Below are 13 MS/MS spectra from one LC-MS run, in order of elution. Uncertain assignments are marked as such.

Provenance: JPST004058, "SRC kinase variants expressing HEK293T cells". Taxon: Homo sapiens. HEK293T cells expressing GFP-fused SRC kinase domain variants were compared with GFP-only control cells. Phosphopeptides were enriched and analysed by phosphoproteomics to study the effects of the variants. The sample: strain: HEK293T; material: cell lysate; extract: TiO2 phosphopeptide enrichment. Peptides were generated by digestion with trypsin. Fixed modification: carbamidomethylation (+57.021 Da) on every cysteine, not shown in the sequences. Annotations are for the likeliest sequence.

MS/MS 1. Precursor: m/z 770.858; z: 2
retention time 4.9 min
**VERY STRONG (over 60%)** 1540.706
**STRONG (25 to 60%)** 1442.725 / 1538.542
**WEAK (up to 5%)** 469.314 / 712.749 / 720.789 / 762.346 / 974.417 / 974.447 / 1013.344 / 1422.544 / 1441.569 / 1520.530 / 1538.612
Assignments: 469.314 [y_4+], 974.417 [b_10-H3PO4+], 762.346 [prec-NH3++], 1540.706 [prec+]
Hits:
1. RASEDTTSGS[+79.9663]PPKK (less likely, 35%)
2. RASEDTTS[+79.9663]GSPPKK (less likely, 10%)
3. RAS[+79.9663]EDTTSGSPPKK (less likely, 5%)

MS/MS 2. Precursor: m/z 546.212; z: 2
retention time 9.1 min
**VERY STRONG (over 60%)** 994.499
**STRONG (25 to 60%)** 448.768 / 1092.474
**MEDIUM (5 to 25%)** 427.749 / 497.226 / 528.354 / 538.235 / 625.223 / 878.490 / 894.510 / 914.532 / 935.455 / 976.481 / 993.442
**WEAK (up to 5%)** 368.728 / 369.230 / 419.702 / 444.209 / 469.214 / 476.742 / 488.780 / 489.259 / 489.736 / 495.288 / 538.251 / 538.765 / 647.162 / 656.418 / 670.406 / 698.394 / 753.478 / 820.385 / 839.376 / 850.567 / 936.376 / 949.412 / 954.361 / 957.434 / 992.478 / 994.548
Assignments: 369.230 [y_3+], 954.361 [y_8+], 625.223 [b_6-H3PO4+], 497.226 [prec-H3PO4++]
Hits:
1. HDS[+79.9663]DTSPPR (about even, 50%)
2. HDSDTS[+79.9663]PPR (less likely, 30%)
3. HDSDT[+79.9663]SPPR (less likely, 5%)

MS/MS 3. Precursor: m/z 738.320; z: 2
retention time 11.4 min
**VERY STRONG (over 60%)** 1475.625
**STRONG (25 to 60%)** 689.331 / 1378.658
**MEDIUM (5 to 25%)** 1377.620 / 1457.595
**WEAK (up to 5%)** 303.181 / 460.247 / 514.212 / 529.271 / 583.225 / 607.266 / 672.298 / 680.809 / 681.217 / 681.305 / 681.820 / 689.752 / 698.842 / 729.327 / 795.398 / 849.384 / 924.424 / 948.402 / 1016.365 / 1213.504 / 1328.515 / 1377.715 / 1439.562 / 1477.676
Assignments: 303.181 [y_2+], 529.271 [y_4+], 924.424 [y_7+], 849.384 [b_7-H3PO4+], 689.331 [prec-H3PO4++], 1475.625 [prec+]
Hits:
1. RLS[+79.9663]DEHEPEQR (highly likely, 90%)
Theoretical neutral mass: 1474.6202 Da; Explained intensity: 60%

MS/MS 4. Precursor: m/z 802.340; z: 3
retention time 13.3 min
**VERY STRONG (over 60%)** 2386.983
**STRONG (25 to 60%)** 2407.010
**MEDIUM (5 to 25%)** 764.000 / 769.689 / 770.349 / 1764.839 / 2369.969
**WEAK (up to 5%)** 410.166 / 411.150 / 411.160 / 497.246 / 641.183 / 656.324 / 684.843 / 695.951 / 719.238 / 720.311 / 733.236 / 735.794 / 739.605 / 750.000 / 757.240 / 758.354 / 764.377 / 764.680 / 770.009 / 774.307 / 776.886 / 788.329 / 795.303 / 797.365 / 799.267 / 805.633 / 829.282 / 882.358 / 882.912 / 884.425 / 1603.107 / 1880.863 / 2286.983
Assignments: 776.886 [y_14++], 1764.839 [y_16+], 882.912 [y_16++], 641.183 [b_5+], 769.689 [prec-H3PO4+++]
Hits:
1. QTES[+79.9663]DPDADRTTLNHADHSSK (about even, 40%)
2. QT[+79.9663]ESDPDADRTTLNHADHSSK (less likely, 20%)

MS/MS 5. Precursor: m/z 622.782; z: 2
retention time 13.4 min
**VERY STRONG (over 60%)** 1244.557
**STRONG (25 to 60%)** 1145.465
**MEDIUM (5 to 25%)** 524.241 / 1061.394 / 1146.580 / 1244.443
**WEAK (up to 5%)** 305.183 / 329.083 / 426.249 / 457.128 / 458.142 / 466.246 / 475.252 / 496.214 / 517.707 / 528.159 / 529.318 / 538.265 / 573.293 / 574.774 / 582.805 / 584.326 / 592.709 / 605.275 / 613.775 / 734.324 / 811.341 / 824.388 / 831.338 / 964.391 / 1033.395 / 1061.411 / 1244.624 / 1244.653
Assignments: 305.183 [y_3+], 811.341 [b_7+], 426.249 [b_4-H3PO4+], 584.326 [b_6-H3PO4+], 613.775 [prec-H2O++], 1244.557 [prec+]
Hits:
1. SRLS[+79.9663]SAEEASK (about even, 40%)
2. S[+79.9663]RLSSAEEASK (less likely, 35%)
3. SRLSS[+79.9663]AEEASK (less likely, 15%)

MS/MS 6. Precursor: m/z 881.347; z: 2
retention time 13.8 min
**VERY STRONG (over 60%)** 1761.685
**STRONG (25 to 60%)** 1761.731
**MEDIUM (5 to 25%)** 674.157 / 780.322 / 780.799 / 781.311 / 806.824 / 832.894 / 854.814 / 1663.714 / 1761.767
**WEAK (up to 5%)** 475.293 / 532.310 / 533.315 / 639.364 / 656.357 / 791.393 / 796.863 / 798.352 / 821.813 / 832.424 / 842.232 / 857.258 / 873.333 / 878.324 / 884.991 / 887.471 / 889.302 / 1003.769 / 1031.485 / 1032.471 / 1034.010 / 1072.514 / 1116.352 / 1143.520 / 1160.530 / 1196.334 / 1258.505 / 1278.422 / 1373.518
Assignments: 475.293 [y_4+], 532.310 [y_5+], 780.799 [y_14++], 857.258 [b_8+], 1761.685 [prec+]
Hits:
1. NSSTDQGS[+79.9663]DEEGSLQK (more likely than not, 65%)
2. NSST[+79.9663]DQGSDEEGSLQK (less likely, 10%)
3. NSS[+79.9663]TDQGSDEEGSLQK (less likely, 5%)

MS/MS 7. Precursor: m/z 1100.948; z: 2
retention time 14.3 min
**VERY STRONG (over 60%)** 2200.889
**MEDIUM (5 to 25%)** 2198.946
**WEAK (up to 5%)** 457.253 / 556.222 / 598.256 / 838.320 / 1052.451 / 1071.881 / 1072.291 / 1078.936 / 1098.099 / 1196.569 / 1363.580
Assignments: 457.253 [y_4+], 1196.569 [y_12+], 1363.580 [y_13+], 838.320 [b_9+], 2200.889 [prec+]
Hits:
1. TSGGDHAPDS[+79.9663]PSGENSPAPQGR (about even, 55%)

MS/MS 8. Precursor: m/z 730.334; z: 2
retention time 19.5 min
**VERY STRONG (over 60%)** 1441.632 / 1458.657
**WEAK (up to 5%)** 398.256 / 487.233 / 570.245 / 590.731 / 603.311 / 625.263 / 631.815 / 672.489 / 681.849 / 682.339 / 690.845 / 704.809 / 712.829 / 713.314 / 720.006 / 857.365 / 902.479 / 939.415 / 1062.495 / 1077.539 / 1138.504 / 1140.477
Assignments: 603.311 [y_5+], 398.256 [b_3+], 857.365 [b_6+], 939.415 [b_7-NH3+], 1138.504 [b_9-H2O+], 570.245 [b_9-NH3++]
Hits:
1. QRLY[+79.9663]SEVAEER (about even, 40%)
2. QRLYS[+79.9663]EVAEER (less likely, 20%)

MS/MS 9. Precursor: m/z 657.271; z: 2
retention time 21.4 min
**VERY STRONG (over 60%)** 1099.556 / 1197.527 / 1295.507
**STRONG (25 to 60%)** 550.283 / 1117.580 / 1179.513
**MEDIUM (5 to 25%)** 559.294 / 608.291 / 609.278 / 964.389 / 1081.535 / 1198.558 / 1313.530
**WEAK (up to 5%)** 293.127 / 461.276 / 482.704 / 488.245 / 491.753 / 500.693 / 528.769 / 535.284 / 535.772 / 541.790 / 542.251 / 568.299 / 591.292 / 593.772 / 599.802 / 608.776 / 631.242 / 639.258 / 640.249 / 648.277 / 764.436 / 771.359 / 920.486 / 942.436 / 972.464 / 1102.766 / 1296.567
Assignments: 461.276 [y_4+], 764.436 [y_6+], 920.486 [y_8-H3PO4+], 608.291 [prec-H3PO4++], 1313.530 [prec+]
Hits:
1. QS[+79.9663]SS[+79.9663]RFNLSK (about even, 40%)
2. QS[+79.9663]S[+79.9663]SRFNLSK (less likely, 30%)
3. QS[+79.9663]SSRFNLS[+79.9663]K (less likely, 10%)
4. QSS[+79.9663]S[+79.9663]RFNLSK (less likely, 5%)

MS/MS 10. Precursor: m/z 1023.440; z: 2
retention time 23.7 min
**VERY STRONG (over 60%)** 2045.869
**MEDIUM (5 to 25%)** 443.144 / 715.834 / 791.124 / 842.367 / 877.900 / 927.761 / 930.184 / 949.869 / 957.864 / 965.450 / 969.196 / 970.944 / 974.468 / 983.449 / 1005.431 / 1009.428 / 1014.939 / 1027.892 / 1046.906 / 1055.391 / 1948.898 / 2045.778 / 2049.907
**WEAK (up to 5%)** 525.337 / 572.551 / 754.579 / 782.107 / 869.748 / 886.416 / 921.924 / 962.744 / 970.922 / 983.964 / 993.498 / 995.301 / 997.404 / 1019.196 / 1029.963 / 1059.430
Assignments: 1055.391 [y_10+], 525.337 [b_5+], 842.367 [b_15++], 970.922 [b_18++], 886.416 [b_17-H3PO4++], 921.924 [b_18-H3PO4++], 974.468 [prec-H3PO4++], 1014.939 [prec-NH3++], 2045.869 [prec+]
Hits:
1. KPVTVS[+79.9663]PTTPTS[+79.9663]PTEGEAS (about even, 45%)
2. KPVTVSPTT[+79.9663]PTS[+79.9663]PTEGEAS (less likely, 25%)
3. KPVTVSPT[+79.9663]TPTS[+79.9663]PTEGEAS (less likely, 5%)

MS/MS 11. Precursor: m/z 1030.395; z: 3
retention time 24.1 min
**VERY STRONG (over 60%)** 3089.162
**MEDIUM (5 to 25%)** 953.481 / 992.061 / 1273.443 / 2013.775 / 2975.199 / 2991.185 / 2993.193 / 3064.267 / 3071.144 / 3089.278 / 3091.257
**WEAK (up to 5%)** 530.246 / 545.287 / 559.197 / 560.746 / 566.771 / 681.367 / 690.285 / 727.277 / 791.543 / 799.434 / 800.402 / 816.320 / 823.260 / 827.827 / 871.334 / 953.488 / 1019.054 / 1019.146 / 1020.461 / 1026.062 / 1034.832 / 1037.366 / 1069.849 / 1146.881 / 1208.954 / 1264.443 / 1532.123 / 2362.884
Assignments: 953.481 [y_10+], 560.746 [y_11++], 690.285 [y_14++], 2013.775 [y_21+], 2362.884 [y_24+], 727.277 [b_6+], 1273.443 [b_25++], 1264.443 [b_25-H2O++], 3089.162 [prec+]
Hits:
1. HCDSINSDFGSESGGCGDSS[+79.9663]PGPSASQGPR (about even, 55%)

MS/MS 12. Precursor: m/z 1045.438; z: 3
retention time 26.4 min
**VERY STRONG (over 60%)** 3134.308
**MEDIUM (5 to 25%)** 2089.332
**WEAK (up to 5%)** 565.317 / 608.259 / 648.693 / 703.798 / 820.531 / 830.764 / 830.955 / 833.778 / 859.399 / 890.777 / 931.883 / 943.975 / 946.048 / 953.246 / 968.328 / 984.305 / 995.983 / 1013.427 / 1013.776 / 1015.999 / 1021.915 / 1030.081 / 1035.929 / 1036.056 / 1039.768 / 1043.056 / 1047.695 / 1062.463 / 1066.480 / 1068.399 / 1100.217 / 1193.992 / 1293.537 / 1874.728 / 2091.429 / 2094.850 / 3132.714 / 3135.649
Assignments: 946.048 [y_25+++], 1874.728 [b_16+], 1035.929 [b_18++], 1293.537 [b_23++], 1062.463 [b_10-H3PO4+], 1039.768 [prec-NH3+++], 3134.308 [prec+]
Hits:
1. LQGEHS[+79.9663]QNGEEEPETEPVGEESISDAEK (less likely, 25%)
2. LQGEHSQNGEEEPETEPVGEES[+79.9663]ISDAEK (less likely, 15%)
3. LQGEHSQNGEEEPET[+79.9663]EPVGEESISDAEK (less likely, 10%)
4. LQGEHSQNGEEEPETEPVGEESIS[+79.9663]DAEK (less likely, 10%)

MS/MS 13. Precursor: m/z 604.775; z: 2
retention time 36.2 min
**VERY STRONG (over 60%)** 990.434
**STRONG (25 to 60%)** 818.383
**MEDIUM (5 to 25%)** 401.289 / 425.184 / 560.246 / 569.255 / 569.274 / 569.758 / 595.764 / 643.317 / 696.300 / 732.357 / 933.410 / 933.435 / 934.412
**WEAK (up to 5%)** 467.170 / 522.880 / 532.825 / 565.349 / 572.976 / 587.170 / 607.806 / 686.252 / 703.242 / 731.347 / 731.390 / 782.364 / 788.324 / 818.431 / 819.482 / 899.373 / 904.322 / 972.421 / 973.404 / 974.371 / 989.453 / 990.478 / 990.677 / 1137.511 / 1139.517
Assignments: 401.289 [y_3+], 731.347 [y_5+], 818.383 [y_6+], 933.410 [y_7+], 990.434 [y_8+], 1137.511 [y_9+], 569.255 [y_9++], 972.421 [y_8-H2O+], 973.404 [y_8-NH3+], 560.246 [y_9-H2O++], 595.764 [prec-H2O++], 934.412 [y_7+ M+1]
Hits:
1. AFGDSSY[+79.9663]LLR (almost certain, 99%)
Theoretical neutral mass: 1207.5275 Da; Explained intensity: 59%